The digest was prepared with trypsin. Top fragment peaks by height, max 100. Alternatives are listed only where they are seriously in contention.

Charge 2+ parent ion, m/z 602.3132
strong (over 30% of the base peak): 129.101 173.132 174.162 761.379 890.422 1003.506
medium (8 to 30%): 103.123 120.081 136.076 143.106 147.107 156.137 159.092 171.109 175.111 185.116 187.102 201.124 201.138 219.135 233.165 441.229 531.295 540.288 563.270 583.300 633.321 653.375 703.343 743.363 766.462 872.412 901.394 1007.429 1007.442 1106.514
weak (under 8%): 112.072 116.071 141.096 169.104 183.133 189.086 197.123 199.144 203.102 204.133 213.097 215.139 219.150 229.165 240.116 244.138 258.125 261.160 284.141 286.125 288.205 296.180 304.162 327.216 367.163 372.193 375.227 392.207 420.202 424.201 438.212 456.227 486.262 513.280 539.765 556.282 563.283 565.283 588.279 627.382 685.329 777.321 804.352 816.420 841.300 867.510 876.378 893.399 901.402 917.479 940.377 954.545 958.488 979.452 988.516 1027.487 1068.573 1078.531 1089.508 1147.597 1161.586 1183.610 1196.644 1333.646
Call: SLLEQEESLR, probability 98%
Modified residues: none
Chemical formula: C50H86N14O20
Error: -2.0 ppm
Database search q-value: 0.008
Neutral mass: 1202.612 Da
Order not fixed by the main ion series: S1-L2, E6-S8, L9-R10
Marked peaks: {"b2": 201.12, "y2": 288.21, "y5": 633.32, "y6-18": 743.36, "y6": 761.38, "y7-18": 872.41, "y7": 890.42, "y8": 1003.51}
Looks chimeric with: HRGPDWSGNVVQNSTILVHER [z=4] - y2 304.16, y4 540.29, b5 563.27, y5 653.38, y6 766.46, y7 867.51, b8 893.40, b9 1007.44, y9 1068.57, b10 1106.51, y10 1196.64, b12 1333.65